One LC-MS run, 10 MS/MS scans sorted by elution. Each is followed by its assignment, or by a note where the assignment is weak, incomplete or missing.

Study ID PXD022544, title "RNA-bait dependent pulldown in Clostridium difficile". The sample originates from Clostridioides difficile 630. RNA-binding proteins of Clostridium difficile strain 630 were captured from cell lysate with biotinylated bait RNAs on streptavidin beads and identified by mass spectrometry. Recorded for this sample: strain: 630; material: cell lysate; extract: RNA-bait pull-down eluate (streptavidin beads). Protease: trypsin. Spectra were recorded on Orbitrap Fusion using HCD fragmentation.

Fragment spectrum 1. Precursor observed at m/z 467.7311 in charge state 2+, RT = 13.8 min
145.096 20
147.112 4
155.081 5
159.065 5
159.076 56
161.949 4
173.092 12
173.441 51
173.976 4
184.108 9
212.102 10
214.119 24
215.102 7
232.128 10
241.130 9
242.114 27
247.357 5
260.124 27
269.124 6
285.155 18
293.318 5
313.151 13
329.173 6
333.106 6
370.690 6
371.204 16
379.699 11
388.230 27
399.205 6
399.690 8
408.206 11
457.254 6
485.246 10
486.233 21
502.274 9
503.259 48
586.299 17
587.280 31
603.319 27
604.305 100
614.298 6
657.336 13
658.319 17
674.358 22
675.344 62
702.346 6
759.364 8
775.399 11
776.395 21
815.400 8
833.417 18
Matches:
1. TGTATN[Deamidated]RVN (very high)
Ion assignments:
y5 604.31
y6 675.34
b2 159.08
y4 503.26
y5-NH3 587.28
y3 388.23
b3-H2O 242.11
b3 260.12
y2-H2O 214.12
y4-NH3 486.23
y7 776.40
internal TA-CO 145.10
y8 833.42
y5-H2O 586.30
y6-NH3 658.32
y3-NH3 371.20
y6-H2O 657.34
b4-H2O 313.15
internal TA 173.09
y7-H2O²⁺ 379.70
y8-H2O²⁺ 408.21
y4-H2O 485.25
y2 232.13
y8-H2O 815.40
y7-NH3 759.36
y2-NH3 215.10
y6-H2O²⁺ 329.17
internal TA-H2O 155.08

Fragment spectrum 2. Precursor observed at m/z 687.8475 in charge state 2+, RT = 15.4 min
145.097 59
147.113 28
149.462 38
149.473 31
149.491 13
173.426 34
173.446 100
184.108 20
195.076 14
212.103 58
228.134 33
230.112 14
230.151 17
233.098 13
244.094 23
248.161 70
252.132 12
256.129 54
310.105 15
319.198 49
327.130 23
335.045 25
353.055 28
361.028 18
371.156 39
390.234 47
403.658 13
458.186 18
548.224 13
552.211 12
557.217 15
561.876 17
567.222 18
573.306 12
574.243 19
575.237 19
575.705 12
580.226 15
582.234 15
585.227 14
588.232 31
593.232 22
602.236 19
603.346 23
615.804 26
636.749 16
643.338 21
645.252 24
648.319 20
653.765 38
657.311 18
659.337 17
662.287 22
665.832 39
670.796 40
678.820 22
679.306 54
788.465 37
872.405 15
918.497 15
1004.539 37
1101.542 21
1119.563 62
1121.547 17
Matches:
1. [Delta:H(2)C(2)]-TQDSEGKNVAATK (high)
Ion assignments:
y2 248.16
y11 1119.56
b2 256.13
y3 319.20
y4 390.23
b3 371.16
y8 788.47
y10 1004.54
a2 228.13
y1 147.11
y12-NH3²⁺ 615.80
y6 603.35
b4 458.19
y2-H2O 230.15

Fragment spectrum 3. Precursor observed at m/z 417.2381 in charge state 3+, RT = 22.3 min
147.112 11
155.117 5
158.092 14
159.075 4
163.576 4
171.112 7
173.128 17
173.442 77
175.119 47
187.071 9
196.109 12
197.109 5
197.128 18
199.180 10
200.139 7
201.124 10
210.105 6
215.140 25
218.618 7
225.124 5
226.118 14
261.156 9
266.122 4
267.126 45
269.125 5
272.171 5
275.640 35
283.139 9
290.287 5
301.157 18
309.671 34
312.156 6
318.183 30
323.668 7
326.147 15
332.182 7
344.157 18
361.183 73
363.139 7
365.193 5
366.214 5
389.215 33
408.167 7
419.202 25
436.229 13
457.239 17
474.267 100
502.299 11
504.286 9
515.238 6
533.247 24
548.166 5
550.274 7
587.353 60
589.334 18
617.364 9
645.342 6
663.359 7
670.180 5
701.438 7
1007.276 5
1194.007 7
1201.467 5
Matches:
1. [Acetyl]-KQHNLLIGER (high)
Ion assignments:
y4 474.27
y3 361.18
y5 587.35
y1 175.12
b4-NH3²⁺ 267.13
b4²⁺ 275.64
b3-NH3 419.20
b4-NH3 533.25
y3-NH3 344.16
y4-NH3 457.24
y1-NH3 158.09
b3 436.23
internal GE 187.07
b5²⁺ 332.18
b5-NH3²⁺ 323.67
b5 663.36
b1 171.11
b3²⁺ 218.62
b4 550.27
b5-H2O 645.34
b3-NH3²⁺ 210.11
internal HNL 365.19
internal QH 266.12
internal GE-CO 159.08

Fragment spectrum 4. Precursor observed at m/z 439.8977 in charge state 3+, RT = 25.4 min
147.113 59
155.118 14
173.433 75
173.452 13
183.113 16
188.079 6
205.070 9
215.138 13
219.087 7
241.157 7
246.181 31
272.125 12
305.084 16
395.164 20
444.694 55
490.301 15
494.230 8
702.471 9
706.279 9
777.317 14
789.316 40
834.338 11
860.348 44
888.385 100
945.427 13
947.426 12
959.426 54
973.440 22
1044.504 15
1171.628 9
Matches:
1. [Delta:H(2)C(2)]-VGGDRFDDAIVK (very low)
Ion assignments:
b8 888.39
y1 147.11
b8²⁺ 444.69
b9 959.43
y2 246.18
b2 183.11
a2 155.12
b5-NH3 494.23

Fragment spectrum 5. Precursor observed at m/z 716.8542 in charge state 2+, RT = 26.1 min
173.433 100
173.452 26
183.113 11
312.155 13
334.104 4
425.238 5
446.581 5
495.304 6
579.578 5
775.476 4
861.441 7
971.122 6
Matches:
1. [Delta:H(2)C(2)]-VGEIM[Oxidation]GISAEAGEK (low)
Ion assignments:
b3 312.16
b2 183.11
y9 861.44
b4 425.24

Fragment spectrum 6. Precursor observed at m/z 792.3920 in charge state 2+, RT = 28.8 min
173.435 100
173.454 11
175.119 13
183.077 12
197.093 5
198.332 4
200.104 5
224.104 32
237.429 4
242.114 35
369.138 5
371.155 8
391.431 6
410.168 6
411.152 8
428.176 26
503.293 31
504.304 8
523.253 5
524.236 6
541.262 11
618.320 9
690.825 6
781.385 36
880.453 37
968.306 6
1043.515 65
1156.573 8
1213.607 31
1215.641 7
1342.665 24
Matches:
1. [Acetyl]-AQEGLYVYDTVQR (moderate)
Ion assignments:
y8 1043.52
y7 880.45
y6 781.39
b2 242.11
b2-H2O 224.10
y4 503.29
b4 428.18
y11 1342.67
y1 175.12
b5 541.26
y5 618.32
b4-NH3 411.15
b3 371.16
b5-NH3 524.24
b4-H2O 410.17
b5-H2O 523.25

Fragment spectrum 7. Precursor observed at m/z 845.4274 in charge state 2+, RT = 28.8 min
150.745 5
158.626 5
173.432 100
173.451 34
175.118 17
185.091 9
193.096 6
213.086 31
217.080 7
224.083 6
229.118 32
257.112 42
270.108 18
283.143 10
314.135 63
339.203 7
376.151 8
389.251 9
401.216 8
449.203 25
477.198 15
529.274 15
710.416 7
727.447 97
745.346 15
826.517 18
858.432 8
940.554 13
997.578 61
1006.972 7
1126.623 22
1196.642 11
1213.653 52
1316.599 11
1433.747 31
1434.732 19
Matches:
1. [Delta:H(2)C(2)]-TEGYSEGNVPLQTLR (high)
Ion assignments:
y6 727.45
b3 314.14
y9 997.58
y11 1213.65
b2 257.11
a2 229.12
y13 1433.75
a4 449.20
y10 1126.62
y7 826.52
y1 175.12
b4 477.20
y8 940.55
y11-NH3 1196.64
y3 389.25
internal SE 217.08
internal PLQ 339.20
y6-NH3 710.42

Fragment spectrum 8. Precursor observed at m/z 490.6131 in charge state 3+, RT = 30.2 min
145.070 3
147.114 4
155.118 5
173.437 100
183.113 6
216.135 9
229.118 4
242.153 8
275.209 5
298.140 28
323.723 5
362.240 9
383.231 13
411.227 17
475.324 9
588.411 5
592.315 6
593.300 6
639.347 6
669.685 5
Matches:
1. [Delta:H(2)C(2)]-VGDLIDENLISKK (high)
Ion assignments:
b3 298.14
b4 411.23
a4 383.23
y4 475.32
y3 362.24
b6 639.35
b2 183.11
a2 155.12
y2 275.21
y5 588.41
y1 147.11

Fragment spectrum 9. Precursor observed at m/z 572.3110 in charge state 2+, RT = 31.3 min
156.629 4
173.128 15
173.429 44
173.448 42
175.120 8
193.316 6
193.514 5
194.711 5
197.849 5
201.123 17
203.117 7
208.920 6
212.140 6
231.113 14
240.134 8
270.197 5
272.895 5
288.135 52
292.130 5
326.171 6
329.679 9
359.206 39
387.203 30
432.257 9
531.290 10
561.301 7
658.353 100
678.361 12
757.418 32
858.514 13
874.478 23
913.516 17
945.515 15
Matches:
1. [Delta:H(2)C(2)]-FGGVVPEVASR (high)
Ion assignments:
y6 658.35
b3 288.14
a4 359.21
y7 757.42
b4 387.20
y9 913.52
b2 231.11
y6²⁺ 329.68
y4 432.26
y1 175.12
a2 203.12
y5 561.30
internal VPE 326.17

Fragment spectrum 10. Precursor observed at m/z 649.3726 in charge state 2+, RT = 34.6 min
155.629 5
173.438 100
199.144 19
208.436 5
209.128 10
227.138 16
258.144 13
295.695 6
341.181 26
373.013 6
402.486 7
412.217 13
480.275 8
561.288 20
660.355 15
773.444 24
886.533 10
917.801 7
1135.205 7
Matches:
1. [Acetyl]-IANAILVGDIEK (high)
Ion assignments:
b3 341.18
y7 773.44
y5 561.29
a2 199.14
b2 227.14
y6 660.36
y2-H2O 258.14
b4 412.22
b2-H2O 209.13
y8 886.53